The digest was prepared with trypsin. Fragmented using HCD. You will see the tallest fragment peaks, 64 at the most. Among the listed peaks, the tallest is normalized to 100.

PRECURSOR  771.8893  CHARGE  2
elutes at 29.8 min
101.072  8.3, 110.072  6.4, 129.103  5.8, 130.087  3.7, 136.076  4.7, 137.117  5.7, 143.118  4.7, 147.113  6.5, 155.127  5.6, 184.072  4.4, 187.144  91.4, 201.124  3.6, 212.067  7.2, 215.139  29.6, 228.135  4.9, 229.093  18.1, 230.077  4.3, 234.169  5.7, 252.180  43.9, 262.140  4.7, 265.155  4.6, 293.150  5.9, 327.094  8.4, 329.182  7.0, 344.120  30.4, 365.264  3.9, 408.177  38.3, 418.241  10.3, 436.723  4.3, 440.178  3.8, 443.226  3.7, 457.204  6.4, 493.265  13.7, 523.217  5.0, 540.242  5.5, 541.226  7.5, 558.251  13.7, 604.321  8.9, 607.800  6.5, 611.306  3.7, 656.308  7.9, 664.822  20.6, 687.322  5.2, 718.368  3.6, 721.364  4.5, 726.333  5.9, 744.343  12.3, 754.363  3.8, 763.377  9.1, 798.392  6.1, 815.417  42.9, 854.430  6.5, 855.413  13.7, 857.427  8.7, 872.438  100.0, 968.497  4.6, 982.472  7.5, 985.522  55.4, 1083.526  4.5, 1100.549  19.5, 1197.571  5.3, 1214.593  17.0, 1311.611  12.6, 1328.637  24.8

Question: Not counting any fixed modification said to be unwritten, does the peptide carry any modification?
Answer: Nope.

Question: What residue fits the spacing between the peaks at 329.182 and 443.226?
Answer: Gap: 114.044 | Match: asparagine (N) | Residue mass: 114.043

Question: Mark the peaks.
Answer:
m/z 147.113: y1+
m/z 262.140: y2+
m/z 418.241: y3+
m/z 604.321: y4+
m/z 718.368: y5+
m/z 815.417: y6+
m/z 872.438: y7+
m/z 436.723: y7++
m/z 985.522: y8+
m/z 493.265: y8++
m/z 1100.549: y9+
m/z 1214.593: y10+
m/z 607.800: y10++
m/z 1328.637: y11+
m/z 664.822: y11++
m/z 721.364: y12++
m/z 215.139: b2+
m/z 329.182: b3+
m/z 443.226: b4+
m/z 558.251: b5+
m/z 129.103: y1-H2O+
m/z 130.087: y1-NH3+
m/z 798.392: y6-NH3+
m/z 854.430: y7-H2O+
m/z 855.413: y7-NH3+
m/z 968.497: y8-NH3+
m/z 1083.526: y9-NH3+
m/z 1197.571: y10-NH3+
m/z 1311.611: y11-NH3+
m/z 656.308: y11-NH3++
m/z 540.242: b5-H2O+
m/z 541.226: b5-NH3+
m/z 187.144: a2+
m/z 763.377: p-NH3++
m/z 228.135: int LN
m/z 229.093: int NN
m/z 230.077: int ND
m/z 344.120: int NND
m/z 457.204: int LNND

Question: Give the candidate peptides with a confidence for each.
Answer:
1. TLNNDLGPNWRDK [high]

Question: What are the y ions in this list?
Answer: y1, y2, y3, y4, y5, y6, y7, y8, y9, y10, y11 and y12.

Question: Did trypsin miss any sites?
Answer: 1, after R11.